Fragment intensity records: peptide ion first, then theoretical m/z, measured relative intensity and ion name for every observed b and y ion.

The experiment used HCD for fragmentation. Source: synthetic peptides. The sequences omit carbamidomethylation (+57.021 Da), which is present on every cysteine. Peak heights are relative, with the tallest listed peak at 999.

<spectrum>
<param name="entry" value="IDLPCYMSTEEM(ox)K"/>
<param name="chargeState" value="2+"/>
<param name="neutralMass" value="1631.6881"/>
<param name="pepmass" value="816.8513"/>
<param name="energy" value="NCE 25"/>
<mz_values>646.254 1291.500 702.796 229.118 1034.417 740.313 871.354 1194.448 342.202 653.281 294.148 552.233 1404.584 147.113 423.191 597.727 1519.611</mz_values>
<intensity_values>999 310 270 110 90 80 80 60 50 30 20 20 20 10 10 10 10</intensity_values>
<label>"y(10)++" "y(10)" "y(11)++" "b(2)" "y(8)" "y(6)" "y(7)" "y(9)" "b(3)" "y(5)" "y(2)" "y(4)" "y(11)" "y(1)" "y(3)" "y(9)++" "y(12)"</label>
</spectrum>

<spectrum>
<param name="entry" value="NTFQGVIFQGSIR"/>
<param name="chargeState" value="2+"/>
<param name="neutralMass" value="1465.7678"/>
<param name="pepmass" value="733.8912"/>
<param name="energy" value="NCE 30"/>
<mz_values>976.557 820.468 216.098 707.383 1104.616 363.166 432.257 919.536 560.315 175.119 1251.684 491.225 548.246 288.203 375.235 647.315 760.399</mz_values>
<intensity_values>999 779 769 619 330 290 200 170 160 150 150 50 50 40 40 40 20</intensity_values>
<label>"y(9)" "y(7)" "b(2)" "y(6)" "y(10)" "b(3)" "y(4)" "y(8)" "y(5)" "y(1)" "y(11)" "b(4)" "b(5)" "y(2)" "y(3)" "b(6)" "b(7)"</label>
</spectrum>

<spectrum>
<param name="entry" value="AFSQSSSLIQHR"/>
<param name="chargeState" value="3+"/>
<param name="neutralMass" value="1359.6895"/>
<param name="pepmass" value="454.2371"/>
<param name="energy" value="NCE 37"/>
<mz_values>927.501 440.236 553.320 175.119 840.469 312.178 753.437 666.405 219.113 464.254 377.222 277.164 333.706 420.738 306.145 571.799 156.593 220.622</mz_values>
<intensity_values>999 939 889 659 490 480 470 380 320 70 60 50 50 50 30 30 20 10</intensity_values>
<label>"y(8)" "y(3)" "y(4)" "y(1)" "y(7)" "y(2)" "y(6)" "y(5)" "b(2)" "y(8)++" "y(6)++" "y(4)++" "y(5)++" "y(7)++" "b(3)" "y(10)++" "y(2)++" "y(3)++"</label>
</spectrum>

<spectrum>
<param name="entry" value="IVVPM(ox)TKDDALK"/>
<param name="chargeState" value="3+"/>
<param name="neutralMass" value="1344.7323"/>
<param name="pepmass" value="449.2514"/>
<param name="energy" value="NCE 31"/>
<mz_values>517.763 567.297 213.160 147.113 790.430 331.234 469.237 1034.519 446.261 260.197 561.288 937.466 616.831 689.383</mz_values>
<intensity_values>999 190 170 120 70 60 60 60 40 30 30 30 20 20</intensity_values>
<label>"y(9)++" "y(10)++" "b(2)" "y(1)" "y(7)" "y(3)" "y(8)++" "y(9)" "y(4)" "y(2)" "y(5)" "y(8)" "y(11)++" "y(6)"</label>
</spectrum>

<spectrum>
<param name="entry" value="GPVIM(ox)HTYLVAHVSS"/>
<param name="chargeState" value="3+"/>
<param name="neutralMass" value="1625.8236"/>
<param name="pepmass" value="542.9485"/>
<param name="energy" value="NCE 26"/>
<mz_values>687.348 155.081 736.882 254.150 630.806 668.348 599.315 712.399 500.246 193.082 458.223 557.288 514.765 376.692 429.209 875.462 717.882 106.050 599.818 367.234 651.328 292.150 326.168 761.398 514.269 564.299 915.439 300.161 356.703 752.376 976.510 1113.569 1198.629 1028.523 438.235 488.759</mz_values>
<intensity_values>999 959 889 460 420 350 310 270 230 210 160 160 140 130 120 120 100 90 80 70 70 60 60 60 50 50 50 40 40 40 40 40 40 30 20 20</intensity_values>
<label>"y(12)++" "b(2)" "y(13)++" "b(3)" "y(11)++" "b(12)++" "y(6)" "y(7)" "y(5)" "y(2)" "b(8)++" "y(10)++" "b(9)++" "b(7)++" "y(4)" "y(8)" "b(13)++" "y(1)" "b(11)++" "b(4)" "b(6)" "y(3)" "b(6)++" "b(14)++" "b(5)" "b(10)++" "b(8)" "y(6)++" "y(7)++" "b(7)" "y(9)" "y(10)" "b(11)" "b(9)" "y(8)++" "y(9)++"</label>
</spectrum>

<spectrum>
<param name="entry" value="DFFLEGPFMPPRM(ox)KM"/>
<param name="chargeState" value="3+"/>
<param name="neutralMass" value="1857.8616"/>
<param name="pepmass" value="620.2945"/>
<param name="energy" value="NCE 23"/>
<mz_values>798.890 668.814 725.356 604.293 263.103 410.171 575.782 523.255 775.395 150.058 652.298 388.201</mz_values>
<intensity_values>999 869 829 599 400 370 130 110 110 60 60 50</intensity_values>
<label>"y(13)++" "y(11)++" "y(12)++" "y(10)++" "b(2)" "b(3)" "y(9)++" "b(4)" "y(6)" "y(1)" "b(5)" "y(6)++"</label>
</spectrum>

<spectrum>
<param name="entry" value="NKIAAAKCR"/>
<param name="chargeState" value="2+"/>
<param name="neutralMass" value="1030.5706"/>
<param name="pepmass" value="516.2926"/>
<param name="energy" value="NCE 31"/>
<mz_values>676.356 789.440 243.145 356.229 605.319 534.282 459.271 175.119 427.266 463.245</mz_values>
<intensity_values>999 789 290 260 250 100 80 60 50 20</intensity_values>
<label>"y(6)" "y(7)" "b(2)" "b(3)" "y(5)" "y(4)" "y(8)++" "y(1)" "b(4)" "y(3)"</label>
</spectrum>

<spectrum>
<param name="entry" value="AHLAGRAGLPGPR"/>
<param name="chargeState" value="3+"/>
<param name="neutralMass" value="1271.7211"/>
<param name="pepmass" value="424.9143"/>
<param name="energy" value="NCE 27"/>
<mz_values>532.820 476.278 209.103 322.187 426.246 440.759 601.349 213.627 424.248 667.389</mz_values>
<intensity_values>999 350 270 50 50 40 30 20 20 20</intensity_values>
<label>"y(11)++" "y(10)++" "b(2)" "b(3)" "y(4)" "y(9)++" "y(12)++" "y(4)++" "b(9)++" "y(7)"</label>
</spectrum>

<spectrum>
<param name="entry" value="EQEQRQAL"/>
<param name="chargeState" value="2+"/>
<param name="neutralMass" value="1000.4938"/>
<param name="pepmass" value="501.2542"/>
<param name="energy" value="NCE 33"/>
<mz_values>671.311 799.369 132.102 336.159 203.139 870.406 400.188 435.707 872.458 258.108 436.733</mz_values>
<intensity_values>999 999 480 380 350 330 210 160 100 50 30</intensity_values>
<label>"b(5)" "b(6)" "y(1)" "b(5)++" "y(2)" "b(7)" "b(6)++" "b(7)++" "y(7)" "b(2)" "y(7)++"</label>
</spectrum>

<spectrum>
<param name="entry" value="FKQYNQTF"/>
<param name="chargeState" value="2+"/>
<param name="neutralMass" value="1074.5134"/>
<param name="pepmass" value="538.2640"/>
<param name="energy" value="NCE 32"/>
<mz_values>166.086 267.134 276.171 404.229 567.293 681.336 809.394 910.442 341.171 928.452 405.201 455.725</mz_values>
<intensity_values>999 440 330 280 130 130 130 100 90 90 80 70</intensity_values>
<label>"y(1)" "y(2)" "b(2)" "b(3)" "b(4)" "b(5)" "b(6)" "b(7)" "b(5)++" "y(7)" "b(6)++" "b(7)++"</label>
</spectrum>

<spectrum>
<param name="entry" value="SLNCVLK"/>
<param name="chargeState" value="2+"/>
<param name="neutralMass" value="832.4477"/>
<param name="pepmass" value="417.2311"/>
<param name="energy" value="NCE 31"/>
<mz_values>633.339 201.123 260.197 147.113 519.296 359.265 746.423 315.166 373.715 475.197</mz_values>
<intensity_values>999 190 190 160 160 110 70 20 20 20</intensity_values>
<label>"y(5)" "b(2)" "y(2)" "y(1)" "y(4)" "y(3)" "y(6)" "b(3)" "y(6)++" "b(4)"</label>
</spectrum>

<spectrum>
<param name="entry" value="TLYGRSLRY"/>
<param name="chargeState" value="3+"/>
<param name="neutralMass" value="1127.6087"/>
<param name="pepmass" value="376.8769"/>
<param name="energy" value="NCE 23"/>
<mz_values>457.746 514.288 376.214 215.139 182.081</mz_values>
<intensity_values>999 200 110 50 10</intensity_values>
<label>"y(7)++" "y(8)++" "y(6)++" "b(2)" "y(1)"</label>
</spectrum>